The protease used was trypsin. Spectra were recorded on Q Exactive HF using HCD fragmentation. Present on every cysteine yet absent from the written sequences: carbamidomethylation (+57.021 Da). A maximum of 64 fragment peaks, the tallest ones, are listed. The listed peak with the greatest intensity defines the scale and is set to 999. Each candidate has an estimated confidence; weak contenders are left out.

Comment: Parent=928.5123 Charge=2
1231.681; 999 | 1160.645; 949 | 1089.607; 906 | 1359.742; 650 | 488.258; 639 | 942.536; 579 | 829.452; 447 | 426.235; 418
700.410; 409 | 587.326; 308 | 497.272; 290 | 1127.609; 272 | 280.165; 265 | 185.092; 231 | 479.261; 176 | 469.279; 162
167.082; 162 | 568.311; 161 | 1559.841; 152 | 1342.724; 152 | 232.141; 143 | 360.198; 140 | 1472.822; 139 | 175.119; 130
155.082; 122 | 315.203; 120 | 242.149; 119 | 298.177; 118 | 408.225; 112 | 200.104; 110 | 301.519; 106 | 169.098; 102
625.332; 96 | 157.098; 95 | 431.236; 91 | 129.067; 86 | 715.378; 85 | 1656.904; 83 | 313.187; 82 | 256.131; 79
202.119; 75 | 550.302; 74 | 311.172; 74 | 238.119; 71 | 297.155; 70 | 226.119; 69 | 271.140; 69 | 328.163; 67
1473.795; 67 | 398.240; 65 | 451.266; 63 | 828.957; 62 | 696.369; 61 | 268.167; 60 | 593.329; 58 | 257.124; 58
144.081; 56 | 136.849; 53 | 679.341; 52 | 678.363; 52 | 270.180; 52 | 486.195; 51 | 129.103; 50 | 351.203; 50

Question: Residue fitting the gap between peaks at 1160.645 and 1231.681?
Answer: Between the peaks lies a gap of 71.036, matching alanine (A), for which the residue mass is 71.037.

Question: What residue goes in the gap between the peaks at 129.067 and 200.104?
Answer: The distance between the peaks is 71.037, which fits the residue mass of alanine (A), 71.037.

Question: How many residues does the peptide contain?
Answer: 19 residues long.

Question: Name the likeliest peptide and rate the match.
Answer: GAAPSLQAAFLELVGAQGR, probability 90%

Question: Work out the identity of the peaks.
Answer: b2+ at 129.067, VG-CO internal at 129.103, VG internal at 157.098, PS-H2O internal at 167.082, AP internal at 169.098, y1+ at 175.119, PS internal at 185.092, b3+ at 200.104, y2+ at 232.141, APS-H2O internal at 238.119, LQ internal at 242.149, APS internal at 256.131, GAQ internal at 257.124, LVG internal at 270.180, QAA internal at 271.140, PSL-H2O internal at 280.165, b4+ at 297.155, PSL internal at 298.177, LQA internal at 313.187, y3+ at 360.198, PSLQ internal at 426.235, y4+ at 431.236, a6+ at 469.279, b6-H2O+ at 479.261, y5+ at 488.258, b6+ at 497.272, PSLQAA internal at 568.311, y6+ at 587.326, b7+ at 625.332, b8-H2O+ at 678.363, b8-NH3+ at 679.341, b8+ at 696.369, y7+ at 700.410, y16++ at 828.957, y8+ at 829.452, y9+ at 942.536, y10+ at 1089.607, y11+ at 1160.645, y12+ at 1231.681, y13-NH3+ at 1342.724, y13+ at 1359.742, y14+ at 1472.822, y15+ at 1559.841, y16+ at 1656.904